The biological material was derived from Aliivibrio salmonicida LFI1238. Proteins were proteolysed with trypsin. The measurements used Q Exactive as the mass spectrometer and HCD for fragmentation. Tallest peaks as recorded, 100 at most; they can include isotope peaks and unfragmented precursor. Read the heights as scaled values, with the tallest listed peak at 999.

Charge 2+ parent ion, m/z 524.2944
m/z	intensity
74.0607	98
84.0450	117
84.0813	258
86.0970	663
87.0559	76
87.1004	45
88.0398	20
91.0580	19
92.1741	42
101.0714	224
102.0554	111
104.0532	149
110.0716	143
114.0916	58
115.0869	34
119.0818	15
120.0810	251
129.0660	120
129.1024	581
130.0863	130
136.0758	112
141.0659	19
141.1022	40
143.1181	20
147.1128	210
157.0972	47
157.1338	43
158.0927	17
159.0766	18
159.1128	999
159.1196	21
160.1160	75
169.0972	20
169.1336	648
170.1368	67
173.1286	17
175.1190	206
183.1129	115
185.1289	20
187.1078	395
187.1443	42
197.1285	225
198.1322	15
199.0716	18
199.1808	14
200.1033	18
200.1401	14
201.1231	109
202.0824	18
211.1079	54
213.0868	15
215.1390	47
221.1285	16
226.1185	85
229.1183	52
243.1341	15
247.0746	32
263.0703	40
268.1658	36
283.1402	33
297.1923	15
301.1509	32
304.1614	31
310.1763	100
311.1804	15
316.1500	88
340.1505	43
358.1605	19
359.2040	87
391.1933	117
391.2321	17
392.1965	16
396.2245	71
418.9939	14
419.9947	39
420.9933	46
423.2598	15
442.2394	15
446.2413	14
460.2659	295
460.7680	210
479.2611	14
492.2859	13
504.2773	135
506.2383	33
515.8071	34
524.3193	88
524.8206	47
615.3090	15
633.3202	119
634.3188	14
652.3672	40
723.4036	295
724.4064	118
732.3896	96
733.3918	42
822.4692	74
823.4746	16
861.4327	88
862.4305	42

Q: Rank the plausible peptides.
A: GAPVAQTLYK (prob. 0.99)

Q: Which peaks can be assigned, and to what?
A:
mz,ion
74.0607,immonium T
84.0450,immonium Q-17
84.0813,immonium K-17
86.0970,immonium L/I
87.1004,immonium L/I M+1
101.0714,a2
129.0660,b2
129.1024,y1-18
130.0863,y1-17
136.0758,immonium Y
147.1128,y1
226.1185,b3
268.1658,internal-APV
283.1402,internal-AQT-18
301.1509,internal-AQT
310.1763,y2
311.1804,y2 M+1
396.2245,b5
423.2598,y3
460.2659,y8^2+
460.7680,y8^2+ M+1
652.3672,y5
723.4036,y6
724.4064,y6 M+1
822.4692,y7
823.4746,y7 M+1

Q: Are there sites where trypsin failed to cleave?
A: Count: 0.

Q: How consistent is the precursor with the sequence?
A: The error is -1.7 ppm relative to the theoretical m/z of 524.2953.

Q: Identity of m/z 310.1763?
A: The ion at m/z 310.1763 is y2, corresponding to the last 2 residues (YK), charge 1+.